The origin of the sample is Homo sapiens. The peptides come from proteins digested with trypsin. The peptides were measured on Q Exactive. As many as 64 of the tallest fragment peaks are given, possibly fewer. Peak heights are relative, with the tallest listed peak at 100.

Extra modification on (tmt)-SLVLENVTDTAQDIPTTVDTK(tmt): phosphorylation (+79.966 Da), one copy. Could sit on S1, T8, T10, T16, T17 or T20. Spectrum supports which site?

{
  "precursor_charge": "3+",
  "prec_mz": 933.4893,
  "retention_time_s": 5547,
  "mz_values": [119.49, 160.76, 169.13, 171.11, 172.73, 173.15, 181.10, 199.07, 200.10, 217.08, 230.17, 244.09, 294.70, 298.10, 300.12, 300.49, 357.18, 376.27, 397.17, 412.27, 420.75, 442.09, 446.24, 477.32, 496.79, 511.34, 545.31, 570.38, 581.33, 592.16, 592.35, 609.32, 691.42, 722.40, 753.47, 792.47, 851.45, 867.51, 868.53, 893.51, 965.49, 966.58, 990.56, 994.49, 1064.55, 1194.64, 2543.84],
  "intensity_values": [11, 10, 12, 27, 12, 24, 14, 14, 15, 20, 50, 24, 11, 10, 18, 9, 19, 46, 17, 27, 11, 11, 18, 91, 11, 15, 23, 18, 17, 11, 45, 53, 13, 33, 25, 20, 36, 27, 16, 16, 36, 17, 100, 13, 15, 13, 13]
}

Take b3 at 609.32, b4 at 722.40 and b5 at 851.45: this evidence fits S1 and not T8. S1, not T10, is consistent with b3 at 609.32, b4 at 722.40 and b5 at 851.45. Judged by b3 at 609.32, b5 at 851.45 and y7 at 990.56, the fit is to S1 and not to T16. The modification is assigned to S1: (tmt)-S(ph)LVLENVTDTAQDIPTTVDTK(tmt).

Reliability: confident, 99%
Peak labels:
990.56: y7
477.32: y2
609.32: b3
230.17: intact tag
376.27: y1
592.35: y3
965.49: b6
851.45: b5
722.40: b4
412.27: b2-H3PO4
867.51: b6-H3PO4
753.47: b5-H3PO4
244.09: int(EN)
792.47: y5
217.08: int(TD)
357.18: int(LEN)
966.58: b7-H3PO4
397.17: b1
581.33: a3
893.51: y6
200.10: int(AQ)
511.34: b3-H3PO4
1064.55: b7
199.07: int(TD-H2O)
691.42: y4